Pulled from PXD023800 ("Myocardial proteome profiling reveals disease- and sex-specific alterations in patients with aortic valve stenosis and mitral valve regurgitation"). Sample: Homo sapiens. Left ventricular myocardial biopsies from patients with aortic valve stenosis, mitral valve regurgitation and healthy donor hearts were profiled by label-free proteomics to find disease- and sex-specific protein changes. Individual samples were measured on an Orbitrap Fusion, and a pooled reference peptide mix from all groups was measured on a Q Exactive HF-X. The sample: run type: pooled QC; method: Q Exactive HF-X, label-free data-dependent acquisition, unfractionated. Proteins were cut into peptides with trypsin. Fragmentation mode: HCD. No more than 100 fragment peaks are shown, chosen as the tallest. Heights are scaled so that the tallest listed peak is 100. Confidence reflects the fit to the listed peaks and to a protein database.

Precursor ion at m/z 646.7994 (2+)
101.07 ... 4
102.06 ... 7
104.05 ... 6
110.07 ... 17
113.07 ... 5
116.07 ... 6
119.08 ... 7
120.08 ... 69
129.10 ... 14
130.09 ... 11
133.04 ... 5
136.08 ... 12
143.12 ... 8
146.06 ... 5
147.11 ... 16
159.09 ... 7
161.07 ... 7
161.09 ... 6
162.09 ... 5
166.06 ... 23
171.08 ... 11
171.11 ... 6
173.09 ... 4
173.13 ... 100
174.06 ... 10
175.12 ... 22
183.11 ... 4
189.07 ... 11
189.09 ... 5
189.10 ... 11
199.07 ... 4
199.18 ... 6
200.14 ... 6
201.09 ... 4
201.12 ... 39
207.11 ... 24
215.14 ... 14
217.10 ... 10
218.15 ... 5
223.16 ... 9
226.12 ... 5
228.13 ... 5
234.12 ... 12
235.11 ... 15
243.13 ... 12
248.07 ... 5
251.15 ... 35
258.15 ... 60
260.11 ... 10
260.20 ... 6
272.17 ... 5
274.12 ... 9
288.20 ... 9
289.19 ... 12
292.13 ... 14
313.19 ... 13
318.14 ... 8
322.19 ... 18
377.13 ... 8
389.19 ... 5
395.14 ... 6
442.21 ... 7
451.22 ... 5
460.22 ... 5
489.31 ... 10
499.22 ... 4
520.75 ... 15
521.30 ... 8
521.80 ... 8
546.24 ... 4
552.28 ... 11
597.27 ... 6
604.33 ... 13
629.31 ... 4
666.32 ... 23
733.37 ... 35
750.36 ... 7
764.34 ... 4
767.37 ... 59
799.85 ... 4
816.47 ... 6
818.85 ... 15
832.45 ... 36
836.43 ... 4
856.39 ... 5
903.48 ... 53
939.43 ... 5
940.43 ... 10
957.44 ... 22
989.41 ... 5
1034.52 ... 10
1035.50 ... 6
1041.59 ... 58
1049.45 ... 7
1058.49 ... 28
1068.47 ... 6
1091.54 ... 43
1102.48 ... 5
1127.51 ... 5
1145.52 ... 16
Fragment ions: 102.06 [Imm-E], 120.08 [Imm-F], 159.09 [Imm-W], 175.12 [y1], 207.11 [a2], 217.10 [b2-H2O], 235.11 [b2], 318.14 [b3-H2O], 322.19 [y2], 451.22 [y3], 520.75 [y8-H2O++], 552.28 [y4], 666.32 [y5], 767.37 [y6], 939.43 [y7-H2O], 940.43 [y7-NH3], 957.44 [y7], 1058.49 [y8], 1127.51 [y9-H2O], 1145.52 [y9]
What it could be:
1. FSTW[Trp->Kynurenin]TNTEFR: 90%
Modifications: oxidation to kynurenine on W4 | Calculated monoisotopic mass: 1291.5833 Da | Precursor error: +0.7 ppm | Bond coverage: 9 of 9 | From protein: Epoxide hydrolase 1 (EPHX1, P07099) | Position in protein: 329-338 | Organism: Homo sapiens